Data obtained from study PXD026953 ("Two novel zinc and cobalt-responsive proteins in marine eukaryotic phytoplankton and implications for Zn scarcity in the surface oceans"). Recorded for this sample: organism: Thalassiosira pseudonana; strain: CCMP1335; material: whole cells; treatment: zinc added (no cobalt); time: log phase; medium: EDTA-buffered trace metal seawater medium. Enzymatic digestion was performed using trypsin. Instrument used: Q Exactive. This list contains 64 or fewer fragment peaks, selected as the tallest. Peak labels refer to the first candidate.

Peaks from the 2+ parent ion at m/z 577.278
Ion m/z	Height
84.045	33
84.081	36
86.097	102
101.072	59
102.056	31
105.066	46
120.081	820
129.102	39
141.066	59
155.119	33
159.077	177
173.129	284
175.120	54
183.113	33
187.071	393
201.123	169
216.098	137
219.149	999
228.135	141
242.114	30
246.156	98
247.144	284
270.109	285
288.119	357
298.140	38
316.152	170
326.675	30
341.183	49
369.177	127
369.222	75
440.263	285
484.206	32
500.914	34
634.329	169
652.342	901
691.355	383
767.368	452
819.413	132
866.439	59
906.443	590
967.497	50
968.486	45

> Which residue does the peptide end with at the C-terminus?
Proline (P).

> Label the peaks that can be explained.
84.05 (imm. E-H2O) | 102.06 (imm. E) | 159.08 (a2) | 173.13 (internal TV-CO) | 183.11 (internal TV-H2O) | 187.07 (b2) | 201.12 (internal TV) | 270.11 (b3-H2O) | 288.12 (b3) | 298.14 (internal TVD-H2O) | 316.15 (internal TVD) | 326.68 (y6++) | 369.18 (b4-H2O) | 369.22 (y3) | 440.26 (y4) | 484.21 (b5-H2O) | 634.33 (y6-H2O) | 652.34 (y6) | 767.37 (y7) | 866.44 (y8)

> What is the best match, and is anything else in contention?
  GETVDPDAPRP 99%

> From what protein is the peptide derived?
GDP-mannose 4,6-dehydratase (GMD1, B8C1P6, Thalassiosira pseudonana), residues 351 to 361.